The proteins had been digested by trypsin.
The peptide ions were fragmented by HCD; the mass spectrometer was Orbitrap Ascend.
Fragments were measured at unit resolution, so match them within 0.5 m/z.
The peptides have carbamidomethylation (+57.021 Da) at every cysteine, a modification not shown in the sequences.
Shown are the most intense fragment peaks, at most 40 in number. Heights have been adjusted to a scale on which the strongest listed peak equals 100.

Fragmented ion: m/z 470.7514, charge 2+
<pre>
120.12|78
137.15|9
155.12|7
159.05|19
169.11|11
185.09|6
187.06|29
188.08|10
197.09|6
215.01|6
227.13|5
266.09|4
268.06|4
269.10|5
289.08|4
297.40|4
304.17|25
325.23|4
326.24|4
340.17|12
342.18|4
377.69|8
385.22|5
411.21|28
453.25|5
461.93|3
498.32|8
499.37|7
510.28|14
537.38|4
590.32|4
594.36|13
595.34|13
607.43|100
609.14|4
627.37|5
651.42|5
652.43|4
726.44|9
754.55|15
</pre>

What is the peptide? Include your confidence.
DAFPVAGQK(+8)
Confidence: confident
Runners-up: -

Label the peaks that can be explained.
607.43: y(6) | 120.12: Imm-F | 187.06: b(2) | 411.21: y(4) | 304.17: y(6)^2 | 159.05: a(2) | 754.55: y(7) | 510.28: y(5) | 340.17: y(3) | 169.11: b(2)-H2O | 137.15: y(1)-H2O | 377.69: y(7)^2 | 155.12: y(1) | 266.09: y(2)-NH3 | 590.32: y(6)-NH3 | 461.93: prec-H2O^2

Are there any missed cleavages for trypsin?
No missed cleavages.